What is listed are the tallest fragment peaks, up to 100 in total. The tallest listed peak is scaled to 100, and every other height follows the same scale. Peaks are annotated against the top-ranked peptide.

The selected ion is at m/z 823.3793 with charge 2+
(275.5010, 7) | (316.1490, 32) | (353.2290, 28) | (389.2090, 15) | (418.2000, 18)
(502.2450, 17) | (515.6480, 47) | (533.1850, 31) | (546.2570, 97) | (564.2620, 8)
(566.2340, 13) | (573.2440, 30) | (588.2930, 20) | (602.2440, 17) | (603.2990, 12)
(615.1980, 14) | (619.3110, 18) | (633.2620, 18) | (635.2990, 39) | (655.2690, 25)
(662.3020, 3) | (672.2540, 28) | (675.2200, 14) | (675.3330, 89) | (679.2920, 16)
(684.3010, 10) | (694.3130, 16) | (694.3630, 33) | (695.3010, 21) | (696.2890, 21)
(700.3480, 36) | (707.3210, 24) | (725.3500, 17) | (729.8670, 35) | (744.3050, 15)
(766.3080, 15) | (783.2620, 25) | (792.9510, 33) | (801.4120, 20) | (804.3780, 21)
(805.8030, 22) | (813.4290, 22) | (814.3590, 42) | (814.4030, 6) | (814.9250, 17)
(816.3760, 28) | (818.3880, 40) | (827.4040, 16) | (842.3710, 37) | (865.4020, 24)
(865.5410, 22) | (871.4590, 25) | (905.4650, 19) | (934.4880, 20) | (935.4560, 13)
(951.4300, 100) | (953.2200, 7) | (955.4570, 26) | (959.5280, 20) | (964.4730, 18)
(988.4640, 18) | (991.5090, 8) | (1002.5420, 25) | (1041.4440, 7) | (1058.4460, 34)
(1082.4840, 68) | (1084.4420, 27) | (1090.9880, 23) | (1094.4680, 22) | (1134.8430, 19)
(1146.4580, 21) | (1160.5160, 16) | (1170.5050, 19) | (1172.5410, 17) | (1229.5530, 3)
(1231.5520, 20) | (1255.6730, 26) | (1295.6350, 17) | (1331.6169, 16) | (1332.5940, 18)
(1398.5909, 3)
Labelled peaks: 316.1490 b3 | 546.2570 b5-H2O | 564.2620 b5 | 588.2930 y5 | 675.3330 y6 | 695.3010 b6 | 804.3780 y7 | 814.3590 precursor-H2O^2 | 842.3710 b7 | 951.4300 y8 | 1058.4460 b9 | 1082.4840 y9 | 1229.5530 y10
Top candidate: DTVTFMFESPTQDK
Confidence: 0.99
Alternatives: none
Chemical formula: C72H108N16O26S
Share of listed intensity explained: 29%
Cleavages seen: 7 of 13
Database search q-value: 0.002
Precursor neutral mass: 1644.744 Da

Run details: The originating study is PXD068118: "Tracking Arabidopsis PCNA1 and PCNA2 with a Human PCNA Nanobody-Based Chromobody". The sample was sourced from Arabidopsis thaliana. Sample conditions: material: flower buds; genotype: pPCNA1-PCNA1-TagRFP expressing; treatment: pull-down with RFP-Trap; extract: formaldehyde cross-linked RFP-Trap immunoprecipitate. Peptides were generated by digestion with trypsin. Instrument for these spectra: timsTOF Pro 2.